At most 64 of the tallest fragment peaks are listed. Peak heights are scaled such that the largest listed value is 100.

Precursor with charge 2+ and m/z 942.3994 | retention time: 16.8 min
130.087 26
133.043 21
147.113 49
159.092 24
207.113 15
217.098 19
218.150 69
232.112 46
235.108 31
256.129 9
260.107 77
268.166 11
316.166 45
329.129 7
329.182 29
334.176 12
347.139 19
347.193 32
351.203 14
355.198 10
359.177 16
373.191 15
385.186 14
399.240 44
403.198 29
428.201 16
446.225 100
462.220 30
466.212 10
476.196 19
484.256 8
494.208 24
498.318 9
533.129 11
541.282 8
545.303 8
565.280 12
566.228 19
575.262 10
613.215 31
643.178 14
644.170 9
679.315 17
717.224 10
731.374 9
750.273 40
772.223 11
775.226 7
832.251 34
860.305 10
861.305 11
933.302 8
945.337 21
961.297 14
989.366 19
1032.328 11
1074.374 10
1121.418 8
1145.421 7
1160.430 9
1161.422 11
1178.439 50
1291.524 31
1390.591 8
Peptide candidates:
1) FSVC[+57.0215]VLGDQQHC[+47.9847]DEAK [90%]
Precursor error: +0.9 ppm
Bond coverage: 12 of 15
Protein match: Large ribosomal subunit protein uL1 (RPL10A, P62906)
Protein positions: 63-78
Taxon: Homo sapiens
Measured neutral mass: 1882.784 Da
Order not fixed by the main ion series: F1-S2, D8-Q10
Annotation: y1-NH3+ at 130.09; Imm-C(cam) at 133.04; y1+ at 147.11; a2+ at 207.11; b2-H2O+ at 217.10; y2+ at 218.15; VC[+57.0215]-CO internal at 232.11; b2+ at 235.11; VC[+57.0215] internal at 260.11; b3-H2O+ at 316.17; SVC[+57.0215]-H2O internal at 329.13; y3-H2O+ at 329.18; b3+ at 334.18; SVC[+57.0215] internal at 347.14; y3+ at 347.19; VC[+57.0215]V internal at 359.18; C[+57.0215]VL internal at 373.19; y4+ at 462.22; a4+ at 466.21; b4-H2O+ at 476.20; b4+ at 494.21; HC[+47.9847]DE internal at 533.13; b5-H2O+ at 575.26; y5+ at 613.22; y6+ at 750.27; y7-NH3+ at 861.31; y8-NH3+ at 989.37; y9+ at 1121.42; y10-H2O+ at 1160.43; y10-NH3+ at 1161.42; y10+ at 1178.44; y11+ at 1291.52; y12+ at 1390.59

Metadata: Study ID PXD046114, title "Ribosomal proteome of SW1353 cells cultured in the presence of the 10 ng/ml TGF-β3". This sample is of Homo sapiens origin. Sample details: strain: SW1353; material: isolated ribosomes (cytoplasmic fraction); treatment: TGF-beta3; dose: 10 ng/ml; time: 3 days; medium: DMEM high glucose with 10% fetal calf serum; extract: sucrose cushion ribosome pellet. Enzymatic digestion was performed using trypsin. Mass spectrometer: Q Exactive HF.